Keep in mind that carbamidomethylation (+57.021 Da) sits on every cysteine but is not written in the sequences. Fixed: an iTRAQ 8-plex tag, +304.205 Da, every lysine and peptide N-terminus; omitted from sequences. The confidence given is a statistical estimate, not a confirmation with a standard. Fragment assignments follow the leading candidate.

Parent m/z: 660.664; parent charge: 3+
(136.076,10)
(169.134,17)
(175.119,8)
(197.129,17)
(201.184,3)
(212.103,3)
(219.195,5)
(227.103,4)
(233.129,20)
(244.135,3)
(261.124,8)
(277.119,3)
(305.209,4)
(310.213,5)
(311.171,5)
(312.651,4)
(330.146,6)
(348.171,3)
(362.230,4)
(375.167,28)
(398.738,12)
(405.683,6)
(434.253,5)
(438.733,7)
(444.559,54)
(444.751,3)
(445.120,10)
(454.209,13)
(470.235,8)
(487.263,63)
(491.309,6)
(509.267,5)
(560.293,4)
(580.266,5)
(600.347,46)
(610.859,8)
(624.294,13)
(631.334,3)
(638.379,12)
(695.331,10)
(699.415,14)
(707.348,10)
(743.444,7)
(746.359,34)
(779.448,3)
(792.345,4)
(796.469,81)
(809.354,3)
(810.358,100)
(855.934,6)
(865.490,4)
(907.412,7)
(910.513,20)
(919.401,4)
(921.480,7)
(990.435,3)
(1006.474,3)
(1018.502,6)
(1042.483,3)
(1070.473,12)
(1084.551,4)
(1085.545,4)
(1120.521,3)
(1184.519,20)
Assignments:
136.076 Imm-Y
169.134 PV-CO internal
175.119 y(1)
197.129 PV internal
212.103 NP internal
233.129 PY-CO internal
244.135 y(4)(2+)
261.124 PY internal
305.209 tag ion
310.213 PVL internal
311.171 NPV internal
362.230 b(1)
375.167 PYN internal
398.738 y(7)(2+)
470.235 y(4)-NH3
487.263 y(4)
509.267 b(2)
560.293 b(3)-CH4SO
600.347 y(5)
624.294 b(3)
631.334 b(4)-CH4SO
695.331 b(4)
699.415 y(6)
746.359 b(5)-CH4SO
779.448 y(7)-NH3
792.345 b(5)-H2O
796.469 y(7)
810.358 b(5)
907.412 b(6)
910.513 y(8)
1006.474 b(7)-CH4SO
1042.483 a(7)
1070.473 b(7)
1120.521 b(8)-CH4SO
1184.519 b(8)
Proposed sequence: GM[+15.9949]DADPYNPVLPTNR
Confidence: high
Chemical formula: C78[13C]7H134N23[15N]O28S
Calculated monoisotopic mass: 1978.9725 Da
Matched intensity: 74%
From protein: RNA polymerase II-associated protein 3 (Rpap3, Q68FQ7)
Neutral mass: 1978.970 Da

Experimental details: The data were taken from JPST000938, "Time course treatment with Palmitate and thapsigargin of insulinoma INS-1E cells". Taxon: Rattus rattus. Rat INS-1E insulinoma cells were treated with palmitate or thapsigargin over a time course (0, 4, 16, 24 h) in biological duplicate, each set labelled with iTRAQ 8-plex. The study maps the beta-cell proteome response to lipotoxicity and ER stress. Sample details: material: INS-1E insulinoma cells; strain: INS-1E. The proteins underwent trypsin digestion. Acquired on LTQ Orbitrap Velos with HCD.